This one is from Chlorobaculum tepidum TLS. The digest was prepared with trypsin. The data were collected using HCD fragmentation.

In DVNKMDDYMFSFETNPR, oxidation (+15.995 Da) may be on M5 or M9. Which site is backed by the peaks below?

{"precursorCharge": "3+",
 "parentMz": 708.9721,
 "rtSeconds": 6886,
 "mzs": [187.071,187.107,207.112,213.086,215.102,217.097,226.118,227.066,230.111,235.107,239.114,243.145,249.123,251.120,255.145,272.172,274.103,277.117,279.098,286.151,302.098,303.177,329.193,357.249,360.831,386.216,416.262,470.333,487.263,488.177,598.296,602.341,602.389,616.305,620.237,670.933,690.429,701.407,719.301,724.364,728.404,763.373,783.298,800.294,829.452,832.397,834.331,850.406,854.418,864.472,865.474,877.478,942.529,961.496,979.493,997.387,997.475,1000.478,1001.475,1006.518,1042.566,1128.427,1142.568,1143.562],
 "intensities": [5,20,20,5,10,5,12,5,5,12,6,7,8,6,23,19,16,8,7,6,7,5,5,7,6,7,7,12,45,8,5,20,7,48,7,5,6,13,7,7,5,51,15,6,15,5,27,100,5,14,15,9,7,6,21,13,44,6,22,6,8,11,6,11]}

The modified residue is M5: DVNKM(+15.99)DDYMFSFETNPR. The evidence from b6 at 719.301, b7 at 834.331 and b8 at 997.387 fits M5 and not M9.

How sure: secure
Labelled peaks:
m/z 272.172: y2
m/z 386.216: y3
m/z 487.263: y4
m/z 616.305: y5
m/z 763.373: y6
m/z 850.406: y7
m/z 997.475: y8
m/z 215.102: b2
m/z 719.301: b6
m/z 834.331: b7
m/z 997.387: b8
m/z 1128.427: b9
m/z 255.145: y2-17
m/z 598.296: y5-18
m/z 832.397: y7-18
m/z 187.107: a2
m/z 207.112: internal FS-28
m/z 217.097: internal FS-18
m/z 235.107: internal FS
m/z 243.145: internal NK
m/z 249.123: internal FE-28
m/z 277.117: internal FE
m/z 279.098: internal DY
Likely also present: SGEYDYVWLQR (2+, m/z 708.33): b3 274.103, y2 303.177, y3 416.262, y4 602.341, y5 701.407, y6 864.472, y8 1142.568